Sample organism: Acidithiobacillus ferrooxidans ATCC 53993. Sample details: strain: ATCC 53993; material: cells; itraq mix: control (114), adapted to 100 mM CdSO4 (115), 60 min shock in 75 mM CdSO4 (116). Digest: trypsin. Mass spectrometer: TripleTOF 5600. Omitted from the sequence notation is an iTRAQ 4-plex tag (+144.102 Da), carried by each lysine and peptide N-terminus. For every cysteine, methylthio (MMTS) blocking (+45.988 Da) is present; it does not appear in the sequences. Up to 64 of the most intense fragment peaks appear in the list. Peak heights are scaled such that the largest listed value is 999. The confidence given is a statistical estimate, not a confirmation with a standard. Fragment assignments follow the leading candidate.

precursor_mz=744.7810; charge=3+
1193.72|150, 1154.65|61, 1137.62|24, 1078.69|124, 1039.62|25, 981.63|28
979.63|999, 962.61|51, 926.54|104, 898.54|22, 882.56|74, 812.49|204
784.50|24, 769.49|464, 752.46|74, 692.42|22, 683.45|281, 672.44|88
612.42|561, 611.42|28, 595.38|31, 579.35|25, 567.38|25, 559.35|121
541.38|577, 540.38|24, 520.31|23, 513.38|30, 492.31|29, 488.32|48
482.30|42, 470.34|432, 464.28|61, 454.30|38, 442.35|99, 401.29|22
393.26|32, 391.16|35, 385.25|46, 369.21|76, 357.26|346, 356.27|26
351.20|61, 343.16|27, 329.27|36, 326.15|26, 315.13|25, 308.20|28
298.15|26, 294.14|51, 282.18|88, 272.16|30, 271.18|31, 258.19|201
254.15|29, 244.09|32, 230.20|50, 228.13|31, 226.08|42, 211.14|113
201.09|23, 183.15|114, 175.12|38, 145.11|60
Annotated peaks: 175.12 -> y1, 401.29 -> y3, 488.32 -> y4, 559.35 -> y5, 672.44 -> y6, 769.49 -> y7, 385.25 -> y7^2, 882.56 -> y8, 979.63 -> y9, 1078.69 -> y10, 1193.72 -> y11, 258.19 -> b1, 357.26 -> b2, 470.34 -> b3, 541.38 -> b4, 612.42 -> b5, 683.45 -> b6, 812.49 -> b7, 926.54 -> b8, 1039.62 -> b9, 1154.65 -> b10, 271.18 -> y2-17, 752.46 -> y7-17, 962.61 -> y9-17, 1137.62 -> b10-17, 230.20 -> a1, 329.27 -> a2, 442.35 -> a3, 513.38 -> a4, 784.50 -> a7, 898.54 -> a8, 201.09 -> int(AE), 226.08 -> int(EN-18), 228.13 -> int(NL), 244.09 -> int(EN), 282.18 -> int(PLA), 308.20 -> int(PLP), 315.13 -> int(AEN), 369.21 -> int(PLAS), 492.31 -> int(PLPLA), 579.35 -> int(PLPLAS), 595.38 -> int(PLASLL), 145.11 -> tag ion
Putative peptide: LVLAAAENLDVPLPLASLLR (confidence 99%)
Mods: only the fixed ones
Molecular formula: C100[13C]3H178N25[15N]O28
Explained intensity: 87%
Bonds covered: 18 of 19
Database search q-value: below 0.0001
Source protein: NAD(P)-dependent oxidoreductase (DN052_07925, A0A2W1KPB3)
Protein positions: 243-262
Taxon: Acidithiobacillus ferrooxidans
Observed mass: 2231.321 Da